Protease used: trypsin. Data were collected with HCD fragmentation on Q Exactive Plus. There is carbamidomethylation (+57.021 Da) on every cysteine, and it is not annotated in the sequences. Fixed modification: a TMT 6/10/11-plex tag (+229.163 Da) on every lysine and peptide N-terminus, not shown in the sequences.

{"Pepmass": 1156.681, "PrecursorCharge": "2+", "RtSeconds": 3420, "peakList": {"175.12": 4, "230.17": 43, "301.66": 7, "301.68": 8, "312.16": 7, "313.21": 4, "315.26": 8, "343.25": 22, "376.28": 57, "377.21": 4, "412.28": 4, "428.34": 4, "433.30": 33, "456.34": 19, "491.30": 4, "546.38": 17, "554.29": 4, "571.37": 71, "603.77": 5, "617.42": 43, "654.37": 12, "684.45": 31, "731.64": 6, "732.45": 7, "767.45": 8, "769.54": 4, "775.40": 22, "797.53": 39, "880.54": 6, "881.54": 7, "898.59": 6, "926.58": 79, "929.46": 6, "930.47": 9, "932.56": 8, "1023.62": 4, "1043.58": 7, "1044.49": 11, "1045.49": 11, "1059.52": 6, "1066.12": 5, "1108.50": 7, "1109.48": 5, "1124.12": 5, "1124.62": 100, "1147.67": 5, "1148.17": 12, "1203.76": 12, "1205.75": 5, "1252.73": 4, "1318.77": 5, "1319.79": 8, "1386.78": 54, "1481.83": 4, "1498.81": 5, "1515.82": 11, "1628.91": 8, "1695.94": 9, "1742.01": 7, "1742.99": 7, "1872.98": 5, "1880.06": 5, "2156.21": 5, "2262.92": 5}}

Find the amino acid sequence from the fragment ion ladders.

Precursor m/z 1156.681 at 2+ works out to 2311.347 Da neutral mass.

The y series goes from the C-terminus, and its starting value is water plus a proton (19.018):
y1 376.28: +357.26 = K(+229.16)
y2 433.30: +57.02 = G
y3 546.38: +113.08 = L/I
y4 617.42: +71.04 = A
y5 732.45: +115.03 = D
y7 932.56: +200.11 = tentatively L/I + S, or T + V, order unknown
y? 1386.78: +454.22 = unidentified residues
y? 1515.82: +129.04 = E
y? 1628.91: +113.09 = L/I
y? 1742.01: +113.10 = L/I
Last y ion to MH+: 570.34 = unidentified residues

b ladder, starting at 1.007 for a proton, read from the N-terminus:
b1 343.25: +342.24 = L/I with the terminal +229.16
b2 456.34: +113.09 = L/I
b3 571.37: +115.03 = D
b4 684.45: +113.08 = L/I
b5 797.53: +113.08 = L/I
b6 926.58: +129.05 = E
b7 1023.62: +97.04 = P
b9 1252.73: +229.11 = tentatively Q + T, order unknown
b11 1481.83: +229.10 = tentatively Q + T, order unknown
b13 1695.94: +214.11 = tentatively D + V, order unknown
b15 1880.06: +184.12 = tentatively A + L/I, order unknown
The gap from the last b ion to the whole peptide (MH+, less water) is 414.28, which corresponds to tentatively G + K(+229.16), order unknown

Across the two ladders, b 1252.73 to the complement of y 932.56: 128.07 = Q
Across the two ladders, b 1481.83 to the complement of y 932.56: 101.03 = T
Across the two ladders, b 1481.83 to the complement of y 732.45: 99.08 = V

These steps get as far as LLDLLEP[229.11 Da]QTVDALGK, leaving the gaps open. Read L as L or I.

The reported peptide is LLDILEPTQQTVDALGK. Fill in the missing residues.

229.11 Da is TQ, whose residues add up to 229.106.
Peptide mass: 2311.340 Da (calculated).

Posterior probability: 0.99
Peak annotations: 230.17 (tag ion), 315.26 (a1), 343.25 (b1), 376.28 (y1), 428.34 (a2), 433.30 (y2), 456.34 (b2), 546.38 (y3), 571.37 (b3), 617.42 (y4), 684.45 (b4), 732.45 (y5), 769.54 (a5), 797.53 (b5), 898.59 (a6), 926.58 (b6), 932.56 (y7), 1023.62 (b7), 1147.67 (precursor-H2O²⁺), 1148.17 (precursor-NH3²⁺), 1252.73 (b9), 1386.78 (y11), 1481.83 (b11), 1498.81 (y12-NH3), 1515.82 (y12), 1628.91 (y13), 1695.94 (b13), 1742.01 (y14), 1880.06 (b15)